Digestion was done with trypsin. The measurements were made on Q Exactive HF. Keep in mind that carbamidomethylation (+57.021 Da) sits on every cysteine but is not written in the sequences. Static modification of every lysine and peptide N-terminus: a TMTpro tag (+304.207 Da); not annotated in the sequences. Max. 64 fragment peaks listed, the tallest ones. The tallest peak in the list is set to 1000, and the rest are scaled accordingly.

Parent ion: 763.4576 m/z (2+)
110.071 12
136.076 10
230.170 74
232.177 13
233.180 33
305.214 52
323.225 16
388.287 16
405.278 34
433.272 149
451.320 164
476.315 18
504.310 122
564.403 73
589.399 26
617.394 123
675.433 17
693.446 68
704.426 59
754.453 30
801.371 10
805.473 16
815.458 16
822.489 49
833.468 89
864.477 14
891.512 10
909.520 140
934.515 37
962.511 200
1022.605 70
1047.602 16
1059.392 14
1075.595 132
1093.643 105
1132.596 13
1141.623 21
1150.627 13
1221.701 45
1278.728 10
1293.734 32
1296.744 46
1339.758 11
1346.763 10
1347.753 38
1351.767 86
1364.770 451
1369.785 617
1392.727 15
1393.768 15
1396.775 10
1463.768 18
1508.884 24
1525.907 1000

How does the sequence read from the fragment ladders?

The precursor appears at m/z 763.4576 with charge 2+; its neutral mass is 1524.901 Da.

Here is the y series, read from the C-terminus and starting from water plus a proton (19.018):
y1 451.320: +432.302 = K(+304.21)
y2 564.403: +113.083 = L/I
y3 693.446: +129.043 = E
y4 822.489: +129.043 = E
y5 909.520: +87.031 = S
y6 1022.605: +113.085 = L/I
y7 1093.643: +71.038 = A
What is left from the last y ion to MH+: 432.26 = Q with the terminal +304.21

b-ion ladder, read starting at the N-terminus, from a single proton (1.007):
b1 433.272: +432.265 = Q with the terminal +304.21
b2 504.310: +71.038 = A
b3 617.394: +113.084 = L/I
b4 704.426: +87.032 = S
b5 833.468: +129.042 = E
b6 962.511: +129.043 = E
b7 1075.595: +113.084 = L/I
Subtracting water and the last b ion from MH+: 432.30 = K(+304.21)

Result: QALSEEIK, 1524.901 Da (calculated). These steps cannot tell L from I.

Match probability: 99%
Fragment assignments: 1525.907 = precursor, 962.511 = b6, 451.320 = y1, 433.272 = b1, 909.520 = y5, 1075.595 = b7, 617.394 = b3, 504.310 = b2, 1093.643 = y7, 833.468 = b5, 564.403 = y2, 1022.605 = y6, 693.446 = y3, 704.426 = b4, 305.214 = intact tag, 822.489 = y4, 934.515 = a6, 405.278 = a1, 754.453 = precursor-H2O++, 589.399 = a3, 476.315 = a2, 675.433 = y3-H2O, 805.473 = a5, 1047.602 = a7, 815.458 = b5-H2O, 891.512 = y5-H2O